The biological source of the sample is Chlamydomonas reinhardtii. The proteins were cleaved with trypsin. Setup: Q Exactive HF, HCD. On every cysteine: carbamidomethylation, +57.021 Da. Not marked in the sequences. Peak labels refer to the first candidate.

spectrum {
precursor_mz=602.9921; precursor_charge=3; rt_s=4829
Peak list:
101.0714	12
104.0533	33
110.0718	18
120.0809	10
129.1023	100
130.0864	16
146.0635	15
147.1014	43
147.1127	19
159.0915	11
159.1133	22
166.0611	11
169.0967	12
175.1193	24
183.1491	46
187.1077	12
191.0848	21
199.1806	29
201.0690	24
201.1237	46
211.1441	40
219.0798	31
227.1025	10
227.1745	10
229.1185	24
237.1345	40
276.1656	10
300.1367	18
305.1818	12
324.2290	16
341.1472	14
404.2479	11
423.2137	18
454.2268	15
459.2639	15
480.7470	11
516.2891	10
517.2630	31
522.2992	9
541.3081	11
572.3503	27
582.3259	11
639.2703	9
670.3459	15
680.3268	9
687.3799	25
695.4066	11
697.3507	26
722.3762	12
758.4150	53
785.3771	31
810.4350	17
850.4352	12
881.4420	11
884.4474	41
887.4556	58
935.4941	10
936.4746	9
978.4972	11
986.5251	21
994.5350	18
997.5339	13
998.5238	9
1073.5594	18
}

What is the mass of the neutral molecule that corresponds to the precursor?
Result 1805.954 Da; calc: (m/z − 1.00728) × 3.

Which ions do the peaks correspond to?
  147.1127 y1+
  404.2479 y4+
  541.3081 y5+
  670.3459 y6+
  785.3771 y7+
  884.4474 y8+
  997.5339 y9+
  229.1185 b2+
  697.3507 b6+
  810.4350 b7+
  129.1023 y1-H2O+
  130.0864 y1-NH3+
  680.3268 b6-NH3+
  201.1237 a2+
  341.1472 int PEN
  454.2268 int PENL
  110.0718 Imm-H

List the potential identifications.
{"DIKPENLLVDEHGTVK": "very strong"}
Apparently also in the isolation window: MSVEADINGLR/2 at m/z 602.80, with y1+ 175.1193, b2+ 219.0798, y4+ 459.2639, y5+ 572.3503, y6+ 687.3799, y7+ 758.4150, y8+ 887.4556, y9+ 986.5251, y10+ 1073.5594